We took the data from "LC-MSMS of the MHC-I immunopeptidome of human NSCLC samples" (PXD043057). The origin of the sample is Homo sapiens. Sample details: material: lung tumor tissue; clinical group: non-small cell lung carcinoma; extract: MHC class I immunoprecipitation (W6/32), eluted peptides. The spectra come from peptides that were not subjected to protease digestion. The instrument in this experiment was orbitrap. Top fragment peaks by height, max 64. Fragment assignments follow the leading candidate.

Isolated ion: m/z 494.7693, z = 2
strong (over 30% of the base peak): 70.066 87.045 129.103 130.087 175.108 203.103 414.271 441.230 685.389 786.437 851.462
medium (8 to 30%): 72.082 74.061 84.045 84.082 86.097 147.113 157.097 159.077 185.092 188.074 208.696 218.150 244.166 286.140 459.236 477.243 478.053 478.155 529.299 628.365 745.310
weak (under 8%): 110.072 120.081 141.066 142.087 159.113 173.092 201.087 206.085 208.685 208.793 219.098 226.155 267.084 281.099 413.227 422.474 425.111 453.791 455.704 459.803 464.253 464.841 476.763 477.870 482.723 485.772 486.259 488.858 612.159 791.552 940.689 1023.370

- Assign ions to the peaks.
  414.271 is y4; 786.437 is y8; 175.108 is a2; 685.389 is y7; 203.103 is b2; 130.087 is y1-NH3; 70.066 is imm(P); 129.103 is y1-H2O; 529.299 is y5; 157.097 is internal-GV; 185.092 is b2-H2O; 72.082 is imm(V); 218.150 is y2; 74.061 is a1; 84.082 is imm(K-NH3); 628.365 is y6; 147.113 is y1; 159.077 is internal-TG; 286.140 is b3-H2O; 486.259 is precursor-NH3(2+); 141.066 is internal-TG-H2O

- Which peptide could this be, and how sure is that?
  1. TTTGVDPVAK | 99%

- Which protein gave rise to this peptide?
  Sterol regulatory element-binding protein 1 (SREBF1, P36956), residues 865 to 874.

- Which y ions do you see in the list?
  y1, y2, y4, y5, y6, y7 and y8.

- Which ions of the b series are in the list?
  b2.

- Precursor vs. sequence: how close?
  +0.4 ppm, based on a calculated m/z of 494.7691.